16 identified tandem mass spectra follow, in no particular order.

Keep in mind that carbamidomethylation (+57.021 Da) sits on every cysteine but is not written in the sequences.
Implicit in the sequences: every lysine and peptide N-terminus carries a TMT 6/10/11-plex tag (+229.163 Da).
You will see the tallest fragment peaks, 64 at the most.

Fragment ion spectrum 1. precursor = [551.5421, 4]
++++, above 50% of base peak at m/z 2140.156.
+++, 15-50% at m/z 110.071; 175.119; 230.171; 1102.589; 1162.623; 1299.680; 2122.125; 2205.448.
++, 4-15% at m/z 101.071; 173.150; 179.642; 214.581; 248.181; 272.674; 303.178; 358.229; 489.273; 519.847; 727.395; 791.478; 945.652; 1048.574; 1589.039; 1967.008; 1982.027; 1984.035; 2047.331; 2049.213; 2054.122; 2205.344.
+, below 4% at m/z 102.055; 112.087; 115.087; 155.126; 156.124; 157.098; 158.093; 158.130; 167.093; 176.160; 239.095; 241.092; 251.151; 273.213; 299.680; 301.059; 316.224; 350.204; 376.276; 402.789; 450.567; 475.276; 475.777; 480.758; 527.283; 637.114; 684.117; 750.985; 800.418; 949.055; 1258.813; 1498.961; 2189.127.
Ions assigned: 101.071 -> Q immonium, 102.055 -> E immonium, 110.071 -> H immonium, 112.087 -> R-NH3 immonium, 158.093 -> y(1)-NH3, 175.119 -> y(1), 230.171 -> intact tag, 727.395 -> b(4)-CH4SO, 791.478 -> y(4), 1048.574 -> y(6), 1162.623 -> y(7), 1299.680 -> y(8)
Peptide call: RM[+15.9949]EELHNQEMQKR
Certainty: 0.90
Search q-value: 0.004; Precursor neutral mass: 2202.139 Da

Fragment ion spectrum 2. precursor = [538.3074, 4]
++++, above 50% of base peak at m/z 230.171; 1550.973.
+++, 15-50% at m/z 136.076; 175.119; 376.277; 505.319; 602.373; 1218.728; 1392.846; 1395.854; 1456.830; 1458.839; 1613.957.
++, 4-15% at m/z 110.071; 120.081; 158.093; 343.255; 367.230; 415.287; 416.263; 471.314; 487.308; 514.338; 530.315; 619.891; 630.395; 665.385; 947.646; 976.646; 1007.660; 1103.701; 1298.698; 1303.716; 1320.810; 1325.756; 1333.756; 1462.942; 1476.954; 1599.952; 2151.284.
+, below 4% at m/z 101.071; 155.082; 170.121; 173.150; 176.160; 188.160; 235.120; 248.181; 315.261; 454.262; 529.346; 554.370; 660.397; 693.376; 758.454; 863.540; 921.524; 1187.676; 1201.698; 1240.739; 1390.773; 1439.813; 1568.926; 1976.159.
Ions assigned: 101.071 -> Q immonium, 120.081 -> F immonium, 230.171 -> intact tag, 315.261 -> a(1), 343.255 -> b(1), 376.277 -> y(1), 471.314 -> b(2), 487.308 -> y(2)-H2O, 505.319 -> y(2), 602.373 -> y(3), 1103.701 -> b(5), 1201.698 -> b(6)-NH3, 1218.728 -> b(6), 1333.756 -> b(7), 1390.773 -> b(8)
Peptide call: IQFKQDDGTGPEK
Certainty: 0.99
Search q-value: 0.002; Precursor neutral mass: 2149.200 Da

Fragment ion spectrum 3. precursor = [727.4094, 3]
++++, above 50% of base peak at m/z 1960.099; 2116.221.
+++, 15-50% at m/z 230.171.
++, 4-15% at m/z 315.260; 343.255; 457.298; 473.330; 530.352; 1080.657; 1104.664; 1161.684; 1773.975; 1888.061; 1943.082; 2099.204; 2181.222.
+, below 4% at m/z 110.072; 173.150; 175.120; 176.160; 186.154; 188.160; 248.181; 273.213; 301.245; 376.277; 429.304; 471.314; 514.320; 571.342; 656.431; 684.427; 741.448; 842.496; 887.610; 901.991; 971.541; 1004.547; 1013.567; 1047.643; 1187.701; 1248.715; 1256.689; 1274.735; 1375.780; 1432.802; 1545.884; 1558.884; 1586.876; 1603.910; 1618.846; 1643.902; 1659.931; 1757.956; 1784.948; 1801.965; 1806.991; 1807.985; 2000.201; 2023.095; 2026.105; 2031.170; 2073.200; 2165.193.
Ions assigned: 230.171 -> intact tag, 315.260 -> a(1), 343.255 -> b(1), 376.277 -> y(1), 429.304 -> a(2), 457.298 -> b(2), 473.330 -> y(2), 514.320 -> b(3), 530.352 -> y(3), 571.342 -> b(4), 656.431 -> a(5), 684.427 -> b(5), 741.448 -> b(6), 842.496 -> b(7), 887.610 -> y(4), 1047.643 -> y(5), 1104.664 -> y(6), 1187.701 -> y(7)-CH4SO, 1274.735 -> y(8)-CH4SO, 1375.780 -> y(9)-CH4SO, 1432.802 -> y(10)-CH4SO, 1545.884 -> y(11)-CH4SO, 1586.876 -> b(12)-CH4SO, 1643.902 -> b(13)-CH4SO, 1659.931 -> y(13)-CH4SO, 1773.975 -> y(14)-CH4SO
Peptide call: LNGGLGTSM[+15.9949]GCKGPK
Certainty: 0.90
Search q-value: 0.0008; Precursor neutral mass: 2179.206 Da

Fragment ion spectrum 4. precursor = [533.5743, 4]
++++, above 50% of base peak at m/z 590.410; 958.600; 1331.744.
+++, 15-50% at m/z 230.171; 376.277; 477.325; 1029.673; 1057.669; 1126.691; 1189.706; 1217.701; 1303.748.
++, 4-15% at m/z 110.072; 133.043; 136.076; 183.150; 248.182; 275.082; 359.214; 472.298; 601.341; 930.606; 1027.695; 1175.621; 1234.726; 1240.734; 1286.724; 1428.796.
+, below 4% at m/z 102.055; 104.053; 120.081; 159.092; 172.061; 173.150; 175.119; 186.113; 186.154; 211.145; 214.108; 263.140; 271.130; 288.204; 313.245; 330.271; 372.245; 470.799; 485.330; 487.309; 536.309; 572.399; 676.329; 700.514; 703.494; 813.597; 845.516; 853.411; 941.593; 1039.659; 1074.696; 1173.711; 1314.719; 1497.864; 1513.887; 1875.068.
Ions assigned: 102.055 -> E immonium, 133.043 -> C(cam) immonium, 183.150 -> int. PI-CO, 211.145 -> int. PI, 230.171 -> intact tag, 275.082 -> int. CN, 359.214 -> b(1), 376.277 -> y(1), 470.799 -> b(4)-H2O(2+), 472.298 -> b(2), 477.325 -> y(2), 487.309 -> int. EK, 572.399 -> y(3)-H2O, 590.410 -> y(3), 601.341 -> b(3), 703.494 -> y(4), 930.606 -> a(4), 958.600 -> b(4), 1029.673 -> a(5), 1039.659 -> b(5)-H2O, 1057.669 -> b(5), 1189.706 -> a(6), 1217.701 -> b(6), 1303.748 -> a(7), 1314.719 -> b(7)-NH3, 1331.744 -> b(7), 1428.796 -> b(8)
Peptide call: ELEKVCNPIITK
Certainty: 0.99
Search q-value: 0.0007; Precursor neutral mass: 2130.268 Da

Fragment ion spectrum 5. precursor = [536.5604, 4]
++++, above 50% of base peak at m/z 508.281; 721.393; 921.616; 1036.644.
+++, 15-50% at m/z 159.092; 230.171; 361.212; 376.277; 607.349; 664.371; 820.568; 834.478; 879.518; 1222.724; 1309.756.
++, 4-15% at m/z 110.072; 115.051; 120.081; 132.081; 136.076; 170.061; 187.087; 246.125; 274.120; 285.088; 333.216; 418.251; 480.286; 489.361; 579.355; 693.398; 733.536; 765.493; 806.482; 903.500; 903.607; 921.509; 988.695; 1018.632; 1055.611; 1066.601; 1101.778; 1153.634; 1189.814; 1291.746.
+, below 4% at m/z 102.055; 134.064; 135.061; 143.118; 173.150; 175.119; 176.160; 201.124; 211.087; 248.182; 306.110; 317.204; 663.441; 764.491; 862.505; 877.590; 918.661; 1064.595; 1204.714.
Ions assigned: 115.051 -> int. GG, 120.081 -> F immonium, 159.092 -> W immonium, 201.124 -> int. LS, 230.171 -> intact tag, 246.125 -> int. SW-CO, 274.120 -> int. SW, 333.216 -> a(1), 361.212 -> b(1), 376.277 -> y(1), 480.286 -> a(2), 508.281 -> b(2), 579.355 -> a(3), 607.349 -> b(3), 664.371 -> b(4), 693.398 -> a(5), 721.393 -> b(5), 733.536 -> y(2), 806.482 -> a(6), 820.568 -> y(3), 834.478 -> b(6), 903.500 -> b(7)-H2O, 903.607 -> y(4)-H2O, 921.509 -> b(7), 921.616 -> y(4), 1018.632 -> y(5)-H2O, 1036.644 -> y(5), 1204.714 -> y(6)-H2O, 1222.724 -> y(6), 1291.746 -> y(7)-H2O, 1309.756 -> y(7)
Peptide call: MFVGGLSWDTSKK
Certainty: 0.99
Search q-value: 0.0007; Precursor neutral mass: 2142.212 Da

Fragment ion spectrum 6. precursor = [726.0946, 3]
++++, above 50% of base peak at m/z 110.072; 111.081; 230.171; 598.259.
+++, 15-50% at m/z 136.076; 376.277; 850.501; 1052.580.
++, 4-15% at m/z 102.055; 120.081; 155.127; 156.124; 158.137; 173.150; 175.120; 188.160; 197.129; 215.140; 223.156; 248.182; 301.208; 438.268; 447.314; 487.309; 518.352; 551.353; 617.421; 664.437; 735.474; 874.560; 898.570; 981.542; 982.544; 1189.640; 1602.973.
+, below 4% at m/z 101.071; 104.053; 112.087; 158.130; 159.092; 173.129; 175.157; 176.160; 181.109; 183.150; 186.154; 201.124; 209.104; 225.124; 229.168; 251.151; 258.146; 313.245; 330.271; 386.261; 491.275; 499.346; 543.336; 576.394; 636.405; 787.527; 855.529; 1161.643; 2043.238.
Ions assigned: 104.053 -> M immonium, 110.072 -> H immonium, 230.171 -> intact tag, 258.146 -> int. ISG, 301.208 -> b(1), 376.277 -> y(1), 438.268 -> b(2), 447.314 -> y(2), 491.275 -> b(7)(2+), 518.352 -> y(3), 551.353 -> b(3), 617.421 -> y(4), 664.437 -> b(4), 735.474 -> b(5), 787.527 -> y(6), 850.501 -> b(6), 874.560 -> y(7), 981.542 -> b(7), 1052.580 -> b(8), 1161.643 -> a(9), 1189.640 -> b(9)
Peptide call: AHLLADMAHISGLVAAK
Certainty: 0.99
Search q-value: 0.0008; Precursor neutral mass: 2175.262 Da

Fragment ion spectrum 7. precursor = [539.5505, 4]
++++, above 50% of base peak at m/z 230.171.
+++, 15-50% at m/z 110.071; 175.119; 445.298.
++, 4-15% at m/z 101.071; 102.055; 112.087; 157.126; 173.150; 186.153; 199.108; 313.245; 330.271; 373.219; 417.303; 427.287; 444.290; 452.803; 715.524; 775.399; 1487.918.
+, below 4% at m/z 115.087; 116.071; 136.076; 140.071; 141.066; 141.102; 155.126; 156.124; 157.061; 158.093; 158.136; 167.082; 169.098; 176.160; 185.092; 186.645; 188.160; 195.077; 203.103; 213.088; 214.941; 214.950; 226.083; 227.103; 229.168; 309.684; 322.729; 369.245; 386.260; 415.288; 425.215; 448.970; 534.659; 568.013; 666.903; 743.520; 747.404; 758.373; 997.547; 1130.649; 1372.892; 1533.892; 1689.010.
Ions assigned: 101.071 -> Q immonium, 102.055 -> E immonium, 110.071 -> H immonium, 112.087 -> R-NH3 immonium, 158.093 -> y(1)-NH3, 175.119 -> y(1), 230.171 -> intact tag, 747.404 -> a(4), 758.373 -> b(4)-NH3, 775.399 -> b(4), 1130.649 -> y(7)
Peptide call: RMEELHNQEVQKR
Certainty: 0.90
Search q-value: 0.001; Precursor neutral mass: 2154.173 Da

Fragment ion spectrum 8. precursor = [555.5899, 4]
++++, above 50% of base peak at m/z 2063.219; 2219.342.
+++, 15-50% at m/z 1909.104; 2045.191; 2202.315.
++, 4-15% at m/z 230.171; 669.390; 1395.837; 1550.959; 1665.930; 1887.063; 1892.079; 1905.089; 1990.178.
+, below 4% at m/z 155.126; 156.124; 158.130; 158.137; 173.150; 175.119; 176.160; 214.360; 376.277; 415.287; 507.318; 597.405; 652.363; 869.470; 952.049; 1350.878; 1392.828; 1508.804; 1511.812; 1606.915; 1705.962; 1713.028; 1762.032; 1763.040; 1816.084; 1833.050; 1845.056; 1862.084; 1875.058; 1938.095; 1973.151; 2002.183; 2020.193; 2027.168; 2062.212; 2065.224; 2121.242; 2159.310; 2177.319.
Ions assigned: 230.171 -> intact tag, 376.277 -> y(1), 507.318 -> y(2), 652.363 -> b(4)-NH3, 669.390 -> b(4), 869.470 -> b(6), 1350.878 -> y(5), 1550.959 -> y(7), 1713.028 -> b(9), 1763.040 -> y(9), 2219.342 -> precursor
Peptide call: ARPDAEKKEMK
Certainty: 0.90
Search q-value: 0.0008; Precursor neutral mass: 2218.330 Da

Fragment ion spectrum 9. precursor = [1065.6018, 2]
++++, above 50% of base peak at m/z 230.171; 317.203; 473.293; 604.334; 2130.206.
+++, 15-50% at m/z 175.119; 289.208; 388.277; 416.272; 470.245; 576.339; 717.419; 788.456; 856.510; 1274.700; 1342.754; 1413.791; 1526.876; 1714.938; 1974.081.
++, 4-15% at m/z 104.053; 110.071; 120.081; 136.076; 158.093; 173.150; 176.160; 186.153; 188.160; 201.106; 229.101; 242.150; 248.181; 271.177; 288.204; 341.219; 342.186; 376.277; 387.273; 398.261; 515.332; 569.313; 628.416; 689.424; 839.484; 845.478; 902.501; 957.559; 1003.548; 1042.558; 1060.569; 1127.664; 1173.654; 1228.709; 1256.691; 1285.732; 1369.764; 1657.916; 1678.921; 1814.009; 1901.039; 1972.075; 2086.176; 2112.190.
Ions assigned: 104.053 -> M immonium, 158.093 -> y(1)-NH3, 175.119 -> y(1), 201.106 -> int. PM-CO, 229.101 -> int. PM, 230.171 -> intact tag, 242.150 -> int. LQ, 271.177 -> y(2)-NH3, 288.204 -> y(2), 289.208 -> a(1), 317.203 -> b(1), 341.219 -> int. LQV, 342.186 -> int. PML, 387.273 -> y(3), 388.277 -> a(2), 398.261 -> b(2)-H2O, 416.272 -> b(2), 470.245 -> int. PMLQ, 473.293 -> b(3), 515.332 -> y(4), 569.313 -> int. PMLQV, 576.339 -> a(4), 604.334 -> b(4), 628.416 -> y(5), 689.424 -> a(5), 717.419 -> b(5), 788.456 -> b(6), 839.484 -> y(7)-NH3, 845.478 -> b(7), 856.510 -> y(7), 902.501 -> b(8), 957.559 -> y(8), 1003.548 -> b(9), 1042.558 -> b(10)-H2O, 1060.569 -> b(10), 1127.664 -> y(10), 1173.654 -> b(11), 1228.709 -> y(11), 1256.691 -> b(12)-H2O, 1274.700 -> b(12), 1285.732 -> y(12), 1342.754 -> y(13), 1413.791 -> y(14), 1526.876 -> y(15), 1657.916 -> y(16), 1714.938 -> y(17), 1814.009 -> y(18), 2130.206 -> precursor
Peptide call: SVGMIAGGTGITPMLQVIR
Certainty: 0.99
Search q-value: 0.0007; Precursor neutral mass: 2129.189 Da

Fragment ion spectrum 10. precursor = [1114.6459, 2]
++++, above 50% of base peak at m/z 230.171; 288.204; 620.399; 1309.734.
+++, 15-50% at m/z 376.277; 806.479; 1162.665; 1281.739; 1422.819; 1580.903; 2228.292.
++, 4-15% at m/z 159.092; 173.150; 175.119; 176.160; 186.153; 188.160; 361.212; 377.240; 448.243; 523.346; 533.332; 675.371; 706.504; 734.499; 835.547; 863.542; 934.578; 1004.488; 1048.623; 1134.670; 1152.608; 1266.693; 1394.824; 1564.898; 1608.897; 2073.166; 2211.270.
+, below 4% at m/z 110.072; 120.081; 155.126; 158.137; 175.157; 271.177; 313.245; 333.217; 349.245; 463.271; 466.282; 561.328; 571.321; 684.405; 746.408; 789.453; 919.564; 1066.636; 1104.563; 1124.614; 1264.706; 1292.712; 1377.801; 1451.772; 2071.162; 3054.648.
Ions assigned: 120.081 -> F immonium, 159.092 -> W immonium, 230.171 -> intact tag, 349.245 -> a(1), 376.277 -> y(1), 377.240 -> b(1), 523.346 -> y(2), 620.399 -> y(3), 706.504 -> a(2), 734.499 -> b(2), 789.453 -> y(4)-NH3, 806.479 -> y(4), 835.547 -> a(3), 863.542 -> b(3), 919.564 -> y(5), 934.578 -> b(4), 1048.623 -> b(5), 1066.636 -> y(6), 1134.670 -> a(6), 1162.665 -> b(6), 1281.739 -> a(7), 1292.712 -> b(7)-NH3, 1309.734 -> b(7), 1394.824 -> a(8), 1422.819 -> b(8), 1580.903 -> a(9), 1608.897 -> b(9), 2228.292 -> precursor
Peptide call: FKEANNFLWPFK
Certainty: 0.99
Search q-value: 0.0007; Precursor neutral mass: 2227.277 Da

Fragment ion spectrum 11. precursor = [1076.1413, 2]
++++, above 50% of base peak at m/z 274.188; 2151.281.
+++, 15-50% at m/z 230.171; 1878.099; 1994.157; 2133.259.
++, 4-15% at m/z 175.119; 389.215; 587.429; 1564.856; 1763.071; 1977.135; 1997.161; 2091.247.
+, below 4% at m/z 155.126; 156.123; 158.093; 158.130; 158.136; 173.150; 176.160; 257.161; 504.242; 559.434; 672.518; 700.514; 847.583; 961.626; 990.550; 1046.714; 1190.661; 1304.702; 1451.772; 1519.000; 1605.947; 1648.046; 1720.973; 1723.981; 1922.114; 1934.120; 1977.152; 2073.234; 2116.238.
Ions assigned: 158.093 -> y(1)-NH3, 175.119 -> y(1), 230.171 -> intact tag, 257.161 -> y(2)-NH3, 274.188 -> y(2), 389.215 -> y(3), 504.242 -> y(4), 559.434 -> a(1), 587.429 -> b(1), 672.518 -> a(2), 700.514 -> b(2), 847.583 -> b(3), 961.626 -> b(4), 990.550 -> y(6), 1190.661 -> y(8), 1304.702 -> y(9), 1451.772 -> y(10), 1519.000 -> b(7), 1564.856 -> y(11), 1648.046 -> b(8), 1763.071 -> b(9), 1878.099 -> b(10), 1977.152 -> b(11), 2151.281 -> precursor
Peptide call: KLFNLSKEDDVR
Certainty: 0.99
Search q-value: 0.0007; Precursor neutral mass: 2150.268 Da

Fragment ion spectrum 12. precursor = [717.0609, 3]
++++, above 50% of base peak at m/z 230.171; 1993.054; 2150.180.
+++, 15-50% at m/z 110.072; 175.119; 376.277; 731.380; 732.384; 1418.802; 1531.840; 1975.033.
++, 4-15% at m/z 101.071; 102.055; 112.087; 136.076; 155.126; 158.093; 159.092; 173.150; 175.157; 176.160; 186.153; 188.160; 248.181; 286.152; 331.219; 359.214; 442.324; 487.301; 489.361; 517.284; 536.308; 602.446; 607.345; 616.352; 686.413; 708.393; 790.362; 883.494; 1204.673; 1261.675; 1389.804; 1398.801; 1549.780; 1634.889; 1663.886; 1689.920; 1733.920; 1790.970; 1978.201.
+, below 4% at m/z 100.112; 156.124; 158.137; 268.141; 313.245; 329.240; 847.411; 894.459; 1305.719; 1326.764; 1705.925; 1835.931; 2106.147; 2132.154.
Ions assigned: 101.071 -> Q immonium, 102.055 -> E immonium, 112.087 -> R-NH3 immonium, 158.093 -> y(1)-NH3, 175.119 -> y(1), 230.171 -> intact tag, 286.152 -> y(2)-NH3, 331.219 -> a(1), 359.214 -> b(1), 487.301 -> y(4), 517.284 -> b(3), 616.352 -> b(4), 731.380 -> b(5), 732.384 -> y(6), 847.411 -> y(7), 1204.673 -> y(8), 1305.719 -> y(9), 1418.802 -> y(10), 1531.840 -> b(10), 1689.920 -> y(13), 1705.925 -> a(12), 1733.920 -> b(12), 1790.970 -> y(14)
Peptide call: ETGVDLTKDNMALQR
Certainty: 0.99
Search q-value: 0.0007; Precursor neutral mass: 2148.161 Da

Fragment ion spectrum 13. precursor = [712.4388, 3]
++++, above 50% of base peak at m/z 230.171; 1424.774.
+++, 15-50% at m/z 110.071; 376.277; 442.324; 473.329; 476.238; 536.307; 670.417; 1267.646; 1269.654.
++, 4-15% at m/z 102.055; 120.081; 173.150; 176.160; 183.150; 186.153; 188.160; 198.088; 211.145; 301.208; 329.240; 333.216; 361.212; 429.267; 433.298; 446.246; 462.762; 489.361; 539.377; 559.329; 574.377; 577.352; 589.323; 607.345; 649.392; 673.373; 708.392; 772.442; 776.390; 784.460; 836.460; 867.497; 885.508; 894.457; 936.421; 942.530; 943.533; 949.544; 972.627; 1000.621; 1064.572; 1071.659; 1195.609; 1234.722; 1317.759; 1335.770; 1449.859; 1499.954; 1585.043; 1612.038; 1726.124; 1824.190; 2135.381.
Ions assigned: 102.055 -> E immonium, 230.171 -> intact tag, 301.208 -> b(1), 376.277 -> y(1), 473.329 -> y(2), 574.377 -> y(3), 972.627 -> a(6), 1000.621 -> b(6), 1071.659 -> b(7), 1234.722 -> b(8), 1317.759 -> b(9)-H2O, 1335.770 -> b(9)
Peptide call: AGEKGVAYTLLTPK
Certainty: 0.90
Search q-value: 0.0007; Precursor neutral mass: 2134.295 Da

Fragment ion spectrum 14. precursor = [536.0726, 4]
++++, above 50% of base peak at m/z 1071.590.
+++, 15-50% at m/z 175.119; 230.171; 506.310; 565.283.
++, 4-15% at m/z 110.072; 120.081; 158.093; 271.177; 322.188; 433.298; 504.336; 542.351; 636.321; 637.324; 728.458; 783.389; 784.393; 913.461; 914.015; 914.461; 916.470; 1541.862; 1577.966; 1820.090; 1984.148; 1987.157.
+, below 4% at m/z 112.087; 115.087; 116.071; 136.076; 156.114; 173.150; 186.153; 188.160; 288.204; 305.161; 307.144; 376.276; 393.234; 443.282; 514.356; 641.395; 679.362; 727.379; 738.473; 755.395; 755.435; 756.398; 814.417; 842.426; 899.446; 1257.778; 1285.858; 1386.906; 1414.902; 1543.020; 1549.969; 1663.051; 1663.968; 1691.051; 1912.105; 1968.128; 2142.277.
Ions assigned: 112.087 -> R-NH3 immonium, 120.081 -> F immonium, 136.076 -> Y immonium, 158.093 -> y(1)-NH3, 175.119 -> y(1), 230.171 -> intact tag, 305.161 -> y(2)-NH3, 322.188 -> y(2), 727.379 -> y(5), 1285.858 -> b(5), 1386.906 -> a(6), 1414.902 -> b(6), 1549.969 -> a(7), 1577.966 -> b(7), 1663.051 -> a(8), 1691.051 -> b(8), 1820.090 -> b(9)
Peptide call: LKNNKEYLEFR
Certainty: 0.99
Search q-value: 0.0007; Precursor neutral mass: 2140.261 Da

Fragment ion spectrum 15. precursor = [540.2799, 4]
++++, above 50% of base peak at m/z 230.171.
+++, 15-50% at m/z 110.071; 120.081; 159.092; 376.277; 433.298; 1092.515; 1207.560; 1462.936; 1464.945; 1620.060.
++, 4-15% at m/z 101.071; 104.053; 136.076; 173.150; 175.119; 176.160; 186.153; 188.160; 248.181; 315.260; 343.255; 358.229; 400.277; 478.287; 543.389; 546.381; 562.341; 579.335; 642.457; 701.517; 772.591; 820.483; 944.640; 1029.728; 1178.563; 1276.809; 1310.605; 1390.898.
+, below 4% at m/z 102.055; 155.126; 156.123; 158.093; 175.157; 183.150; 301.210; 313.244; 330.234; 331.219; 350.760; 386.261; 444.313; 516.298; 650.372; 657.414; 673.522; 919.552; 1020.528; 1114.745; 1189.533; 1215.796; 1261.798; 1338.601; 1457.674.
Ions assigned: 101.071 -> Q immonium, 104.053 -> M immonium, 120.081 -> F immonium, 230.171 -> intact tag, 330.234 -> a(1), 358.229 -> b(1), 376.277 -> y(1), 433.298 -> y(2), 546.381 -> y(3), 657.414 -> y(4)-NH3, 1092.515 -> b(8), 1189.533 -> b(9)-NH3
Peptide call: QSSSSRDDNMFQIGK
Certainty: 0.90
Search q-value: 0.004; Precursor neutral mass: 2157.090 Da

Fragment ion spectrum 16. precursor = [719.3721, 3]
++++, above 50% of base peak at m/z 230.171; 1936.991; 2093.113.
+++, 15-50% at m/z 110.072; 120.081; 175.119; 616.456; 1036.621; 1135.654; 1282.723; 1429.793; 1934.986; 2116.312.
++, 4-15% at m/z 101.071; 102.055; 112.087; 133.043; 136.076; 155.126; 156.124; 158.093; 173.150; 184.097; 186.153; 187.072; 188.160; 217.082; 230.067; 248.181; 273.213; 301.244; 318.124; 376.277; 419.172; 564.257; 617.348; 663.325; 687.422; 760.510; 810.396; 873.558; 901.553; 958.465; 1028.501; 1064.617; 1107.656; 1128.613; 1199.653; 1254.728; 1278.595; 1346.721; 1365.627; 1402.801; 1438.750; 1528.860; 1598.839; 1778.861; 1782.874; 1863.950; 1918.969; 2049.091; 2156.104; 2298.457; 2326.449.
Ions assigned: 101.071 -> Q immonium, 112.087 -> R-NH3 immonium, 120.081 -> F immonium, 133.043 -> C(cam) immonium, 136.076 -> Y immonium, 158.093 -> y(1)-NH3, 175.119 -> y(1), 230.171 -> intact tag, 318.124 -> y(2)-NH3, 419.172 -> y(3)-NH3, 564.257 -> y(4), 616.456 -> a(2), 663.325 -> y(5), 810.396 -> y(6), 901.553 -> b(5)-CH4SO, 1028.501 -> y(8), 1064.617 -> b(6)-CH4SO, 1128.613 -> b(6), 1135.654 -> b(7)-CH4SO, 1199.653 -> b(7), 1278.595 -> y(10), 1282.723 -> b(8)-CH4SO, 1346.721 -> b(8), 1365.627 -> y(11), 1429.793 -> b(9)-CH4SO, 1528.860 -> b(10)-CH4SO, 2156.104 -> precursor
Peptide call: GKM[+15.9949]SSYAFFVQTCR
Certainty: 0.99
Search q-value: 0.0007; Precursor neutral mass: 2155.094 Da

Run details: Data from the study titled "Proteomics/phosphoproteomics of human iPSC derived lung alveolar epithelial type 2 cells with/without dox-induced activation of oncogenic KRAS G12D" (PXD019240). This one is from Homo sapiens. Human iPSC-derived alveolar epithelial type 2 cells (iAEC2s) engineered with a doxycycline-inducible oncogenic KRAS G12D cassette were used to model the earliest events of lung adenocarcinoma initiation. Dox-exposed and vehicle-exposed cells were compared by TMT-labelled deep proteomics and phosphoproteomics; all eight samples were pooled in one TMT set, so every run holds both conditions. The protease used was trypsin. The mass spectrometer was Q Exactive HF-X. Processing: isotope clusters collapsed and converted to charge 1; other peaks left as measured.